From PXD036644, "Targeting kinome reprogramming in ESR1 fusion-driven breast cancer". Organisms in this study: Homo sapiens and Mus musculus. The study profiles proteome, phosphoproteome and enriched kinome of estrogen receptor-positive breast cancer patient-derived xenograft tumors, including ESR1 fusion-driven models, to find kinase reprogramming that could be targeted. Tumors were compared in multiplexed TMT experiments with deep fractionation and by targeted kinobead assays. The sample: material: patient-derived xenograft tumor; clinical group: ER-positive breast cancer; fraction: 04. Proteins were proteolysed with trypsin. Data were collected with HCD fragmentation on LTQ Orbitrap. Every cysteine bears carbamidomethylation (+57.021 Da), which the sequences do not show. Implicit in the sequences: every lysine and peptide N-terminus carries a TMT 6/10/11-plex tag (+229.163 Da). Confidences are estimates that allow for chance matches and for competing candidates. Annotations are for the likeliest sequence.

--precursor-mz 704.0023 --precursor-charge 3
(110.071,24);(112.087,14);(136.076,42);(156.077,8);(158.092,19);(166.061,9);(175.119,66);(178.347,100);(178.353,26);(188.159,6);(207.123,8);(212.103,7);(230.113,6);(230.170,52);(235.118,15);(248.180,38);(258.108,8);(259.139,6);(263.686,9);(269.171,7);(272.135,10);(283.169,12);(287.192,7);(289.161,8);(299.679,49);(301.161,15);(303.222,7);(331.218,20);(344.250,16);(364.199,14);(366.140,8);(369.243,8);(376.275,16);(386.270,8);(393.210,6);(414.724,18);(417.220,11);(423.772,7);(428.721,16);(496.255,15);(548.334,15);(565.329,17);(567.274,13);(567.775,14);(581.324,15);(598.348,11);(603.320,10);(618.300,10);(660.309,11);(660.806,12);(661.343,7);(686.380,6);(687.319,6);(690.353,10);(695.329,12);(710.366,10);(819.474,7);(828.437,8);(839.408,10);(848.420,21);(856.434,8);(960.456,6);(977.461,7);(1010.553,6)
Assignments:
- 175.119: y1
- 230.170: intact tag
- 299.679: b3^2+
- 136.076: Y immonium
- 848.420: y8
- 158.092: y1-NH3
- 428.721: b5^2+
- 581.324: b3-NH3
- 112.087: R-NH3 immonium
- 567.775: b7^2+ M+1
- 364.199: b4^2+
- 567.274: b7^2+
- 660.806: b9^2+ M+1
- 598.348: b3
- 417.220: y3
- 660.309: b9^2+
- 603.320: y5
- 272.135: y2-NH3
- 690.353: y6
- 710.366: b4-NH3
- 839.408: b5-NH3
- 856.434: b5
- 386.270: b1
- 828.437: a5
- 289.161: y2
- 977.461: y9
Matches:
* RPDEEYNEGTSSVQNR	99%
Elemental formula: C83[13C]4H137N26[15N]O34
Monoisotopic mass: 2108.9926 Da
Mass error: -3.6 ppm
Intensity explained: 47%
Bond coverage: 12 of 15
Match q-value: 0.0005
Protein match: Zinc finger protein 654 (ZNF654, Q8IZM8)
Location: 417-432
Stretches of unproven order: P2-D3, Y6-N7, S12-V13